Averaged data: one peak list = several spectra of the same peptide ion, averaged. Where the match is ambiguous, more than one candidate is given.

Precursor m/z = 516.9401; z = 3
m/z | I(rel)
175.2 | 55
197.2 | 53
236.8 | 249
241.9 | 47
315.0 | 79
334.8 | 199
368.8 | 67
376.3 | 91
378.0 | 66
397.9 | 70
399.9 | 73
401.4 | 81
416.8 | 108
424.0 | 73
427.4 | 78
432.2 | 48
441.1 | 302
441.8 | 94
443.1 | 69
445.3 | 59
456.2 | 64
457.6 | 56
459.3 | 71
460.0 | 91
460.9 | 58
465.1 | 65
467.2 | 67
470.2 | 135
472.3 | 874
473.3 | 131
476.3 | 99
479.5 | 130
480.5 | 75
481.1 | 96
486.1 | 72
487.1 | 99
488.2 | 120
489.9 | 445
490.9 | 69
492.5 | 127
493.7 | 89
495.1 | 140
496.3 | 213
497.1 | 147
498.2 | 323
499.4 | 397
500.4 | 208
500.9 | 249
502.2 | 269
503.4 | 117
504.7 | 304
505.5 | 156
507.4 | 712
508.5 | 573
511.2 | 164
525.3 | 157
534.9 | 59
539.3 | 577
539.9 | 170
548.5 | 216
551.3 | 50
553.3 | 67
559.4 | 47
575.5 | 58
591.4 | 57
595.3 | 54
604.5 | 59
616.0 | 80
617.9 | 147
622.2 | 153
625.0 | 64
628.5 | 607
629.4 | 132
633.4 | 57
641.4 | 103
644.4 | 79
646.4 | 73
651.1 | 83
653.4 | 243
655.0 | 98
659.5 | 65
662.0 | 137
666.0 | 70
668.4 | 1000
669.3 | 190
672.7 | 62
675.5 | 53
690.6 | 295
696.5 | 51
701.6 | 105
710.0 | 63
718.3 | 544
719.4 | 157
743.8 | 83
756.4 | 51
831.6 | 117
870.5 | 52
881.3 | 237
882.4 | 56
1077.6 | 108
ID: IIDVNYYPVPEAR (99%)
Modifications: none
Elemental formula: C72H109N17O21
Protein: Ribonucleoside-diphosphate reductase large chain (cdc22, P36602)
Location: 479-491
Species: Schizosaccharomyces pombe
Annotated peaks:
175.2 → y1+
236.8 → y4++
334.8 → y6++
441.1 → b7++ or b4+
472.3 → y4+
473.3 → y4+ 13C
489.9 → b8++
498.2 → y8++
511.2 → precursor-H2O+++
539.3 → b9++
553.3 → y5-H2O+
604.5 → y10++
662.0 → y11++
668.4 → y6+
669.3 → y6+ 13C
718.3 → b6+ or y12++
881.3 → b7+
882.4 → b7+ 13C
1077.6 → b9+

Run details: Sampled organism(s): Schizosaccharomyces pombe. Precursors were fragmented using CID. Fragment tolerance: 0.5 m/z.